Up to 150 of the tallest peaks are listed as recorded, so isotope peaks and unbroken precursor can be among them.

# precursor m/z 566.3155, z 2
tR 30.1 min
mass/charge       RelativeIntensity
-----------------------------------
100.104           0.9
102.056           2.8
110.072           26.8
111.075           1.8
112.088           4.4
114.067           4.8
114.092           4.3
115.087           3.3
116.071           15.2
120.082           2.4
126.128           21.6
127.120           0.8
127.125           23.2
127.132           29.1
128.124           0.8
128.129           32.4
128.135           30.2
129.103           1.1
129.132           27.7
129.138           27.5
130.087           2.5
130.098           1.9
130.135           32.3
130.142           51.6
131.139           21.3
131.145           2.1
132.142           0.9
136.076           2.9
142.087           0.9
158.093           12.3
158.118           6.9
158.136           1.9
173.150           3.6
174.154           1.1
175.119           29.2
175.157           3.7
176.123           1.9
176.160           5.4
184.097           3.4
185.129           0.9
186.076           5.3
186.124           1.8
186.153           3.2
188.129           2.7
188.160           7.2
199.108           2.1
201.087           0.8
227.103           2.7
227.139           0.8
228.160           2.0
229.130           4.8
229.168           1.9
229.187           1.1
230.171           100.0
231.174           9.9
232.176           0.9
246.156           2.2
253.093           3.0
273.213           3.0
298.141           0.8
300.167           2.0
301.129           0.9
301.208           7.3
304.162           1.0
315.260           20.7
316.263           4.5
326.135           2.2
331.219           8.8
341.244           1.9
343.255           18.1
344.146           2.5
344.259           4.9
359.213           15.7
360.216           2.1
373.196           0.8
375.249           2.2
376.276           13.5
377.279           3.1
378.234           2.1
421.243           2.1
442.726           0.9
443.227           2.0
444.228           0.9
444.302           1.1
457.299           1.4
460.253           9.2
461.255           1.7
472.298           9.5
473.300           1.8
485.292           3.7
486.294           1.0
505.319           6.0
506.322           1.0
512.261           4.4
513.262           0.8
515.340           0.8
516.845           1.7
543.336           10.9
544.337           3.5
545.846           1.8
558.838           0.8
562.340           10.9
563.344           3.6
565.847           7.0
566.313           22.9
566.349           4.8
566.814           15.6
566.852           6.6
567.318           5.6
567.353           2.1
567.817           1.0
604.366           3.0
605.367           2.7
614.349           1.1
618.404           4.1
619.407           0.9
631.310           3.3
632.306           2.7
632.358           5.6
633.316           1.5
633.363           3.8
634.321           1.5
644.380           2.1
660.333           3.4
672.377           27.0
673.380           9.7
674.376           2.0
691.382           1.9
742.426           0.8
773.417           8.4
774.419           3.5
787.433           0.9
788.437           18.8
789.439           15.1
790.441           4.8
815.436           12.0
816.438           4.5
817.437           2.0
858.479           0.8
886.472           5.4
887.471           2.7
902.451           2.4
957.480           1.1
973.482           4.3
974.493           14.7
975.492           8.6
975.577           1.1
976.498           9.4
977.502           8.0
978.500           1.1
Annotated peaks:
immonium E	102.056
immonium R-NH3	112.088
tag reporter	126.128
tag reporter	127.120
tag reporter	127.125
tag reporter	127.132
tag reporter	128.124
tag reporter	128.129
tag reporter	128.135
tag reporter	129.132
tag reporter	129.138
tag reporter	130.135
tag reporter	130.142
tag reporter	131.139
tag reporter	131.145
tag reporter 13C	132.142
y1-NH3	158.093
y1	175.119
y1 13C	176.123
y2-NH3	229.130
tag ion	230.171
tag ion 13C	231.174
tag ion 13C2	232.176
y2	246.156
y3-NH3	300.167
internal-AEE[Methyl]-H2O	326.135
a1	331.219
internal-AEE[Methyl]	344.146
b1	359.213
b1 13C	360.216
y4-NH3	443.227
y4-NH3 13C	444.228
a2	444.302
y4	460.253
y4 13C	461.255
b2	472.298
b2 13C	473.300
a3	515.340
b3	543.336
b3 13C	544.337
prec 2+	566.313
prec 2+ 13C	566.814
prec 2+ 13C2	567.318
prec 2+ 13C3	567.817
a4	644.380
y6	660.333
b4	672.377
b4 13C	673.380
y7	773.417
y7 13C	774.419
b5	815.436
b5 13C	816.438
b5 13C2	817.437
a6	858.479
b6	886.472
b6 13C	887.471
Interpretation: [TMT6plex]-ELAEE[Methyl]AAR (prob. 0.90)
Chemical formula: C45[13C]4H83N12[15N]O17
Theoretical neutral mass: 1130.6134 Da
Precursor mass error: +2.7 ppm
Intensity explained: 63%
Bond coverage: 7 of 7
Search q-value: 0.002
Protein match: Plectin (Plec, Q9QXS1)
Taxon: Mus musculus
Neutral mass: 1130.616 Da

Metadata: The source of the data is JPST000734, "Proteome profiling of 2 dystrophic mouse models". Source organism: Mus musculus. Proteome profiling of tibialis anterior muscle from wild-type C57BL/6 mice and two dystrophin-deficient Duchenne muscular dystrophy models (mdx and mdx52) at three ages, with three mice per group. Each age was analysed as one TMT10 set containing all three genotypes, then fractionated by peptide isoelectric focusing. The sample: strain: C57BL/6 background; material: tibialis anterior muscle; health: mixed: healthy and Duchenne muscular dystrophy models; time: 16 weeks of age; multiplexed genotypes: wild type, mdx, mdx52 (3 mice each); fraction: IEF fraction 44. Digestion was done with trypsin. Instrument = Q Exactive; fragmentation = HCD.